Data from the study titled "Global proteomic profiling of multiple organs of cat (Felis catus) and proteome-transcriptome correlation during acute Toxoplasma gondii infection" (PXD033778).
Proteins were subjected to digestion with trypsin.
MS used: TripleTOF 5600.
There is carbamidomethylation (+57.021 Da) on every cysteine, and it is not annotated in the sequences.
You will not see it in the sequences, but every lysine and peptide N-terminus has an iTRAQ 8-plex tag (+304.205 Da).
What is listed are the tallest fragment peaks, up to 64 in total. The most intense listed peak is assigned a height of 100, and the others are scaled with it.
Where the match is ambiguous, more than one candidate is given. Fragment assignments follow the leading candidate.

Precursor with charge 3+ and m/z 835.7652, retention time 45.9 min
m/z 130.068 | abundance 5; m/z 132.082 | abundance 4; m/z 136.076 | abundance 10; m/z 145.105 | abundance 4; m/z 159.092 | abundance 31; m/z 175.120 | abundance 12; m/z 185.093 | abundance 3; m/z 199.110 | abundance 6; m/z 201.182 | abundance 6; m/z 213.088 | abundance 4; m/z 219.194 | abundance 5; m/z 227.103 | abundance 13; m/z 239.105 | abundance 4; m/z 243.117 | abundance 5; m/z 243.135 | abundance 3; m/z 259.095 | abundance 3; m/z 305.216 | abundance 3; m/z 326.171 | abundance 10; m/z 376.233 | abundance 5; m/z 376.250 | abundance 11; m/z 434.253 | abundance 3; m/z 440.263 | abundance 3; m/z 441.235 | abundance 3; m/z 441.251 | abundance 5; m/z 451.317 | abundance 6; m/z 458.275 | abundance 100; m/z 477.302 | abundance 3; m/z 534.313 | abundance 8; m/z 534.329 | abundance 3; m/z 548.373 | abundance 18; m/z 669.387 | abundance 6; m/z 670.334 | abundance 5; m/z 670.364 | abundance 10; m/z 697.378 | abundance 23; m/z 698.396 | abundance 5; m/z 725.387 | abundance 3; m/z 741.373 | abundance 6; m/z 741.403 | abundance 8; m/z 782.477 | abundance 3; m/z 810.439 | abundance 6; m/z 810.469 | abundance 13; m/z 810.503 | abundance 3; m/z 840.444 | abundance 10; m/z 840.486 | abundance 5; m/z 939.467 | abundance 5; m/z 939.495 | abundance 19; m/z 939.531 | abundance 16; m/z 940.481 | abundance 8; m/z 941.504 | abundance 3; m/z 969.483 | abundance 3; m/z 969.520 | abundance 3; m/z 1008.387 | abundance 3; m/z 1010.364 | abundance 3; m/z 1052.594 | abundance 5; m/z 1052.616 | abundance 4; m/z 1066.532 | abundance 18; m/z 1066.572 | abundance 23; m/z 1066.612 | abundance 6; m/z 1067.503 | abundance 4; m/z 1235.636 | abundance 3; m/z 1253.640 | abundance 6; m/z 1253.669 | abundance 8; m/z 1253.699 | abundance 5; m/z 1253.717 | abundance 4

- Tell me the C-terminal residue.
  Arginine, written R.

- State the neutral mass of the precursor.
  The m/z less the proton mass (1.00728), all multiplied by 3, is 2504.274 Da.

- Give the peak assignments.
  {"y1+ +R": 175.120, "y4+ +PSV": 458.275, "y6+ +PD": 670.364, "y7+ +A": 741.403, "y8+ +V": 840.444, "y9+ +E": 969.483, "y10+ +P": 1066.572, "b1+ +A": 376.250, "b2+ +T": 477.302, "b3+ +G": 534.313, "b4+ +Y": 697.378, "b5+ +L": 810.469, "b6+ +E": 939.495, "b7+ +L": 1052.594, "b9+ +SN": 1253.669, "y4-H2O+": 440.263, "y4-NH3+": 441.251, "b9-H2O+": 1235.636, "a4+": 669.387, "a5+": 782.477, "int. PS": 185.093, "int. PE-CO": 199.110, "int. PD": 213.088, "int. PE": 227.103, "int. LE": 243.135, "int. PEV": 326.171, "immonium Y": 136.076, "immonium W": 159.092}

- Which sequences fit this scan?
  ATGYLELSNWPEVAPDPSVR
Estimated confidence: 0.99
Could also be: none found

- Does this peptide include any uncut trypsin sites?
  The peptide contains none.

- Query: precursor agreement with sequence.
  Against the calculated m/z of 835.7691, the error is -4.6 ppm.

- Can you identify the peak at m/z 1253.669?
  What appears at m/z 1253.669 is b9+, namely the first 9 residues (ATGYLELSN), charge 1+.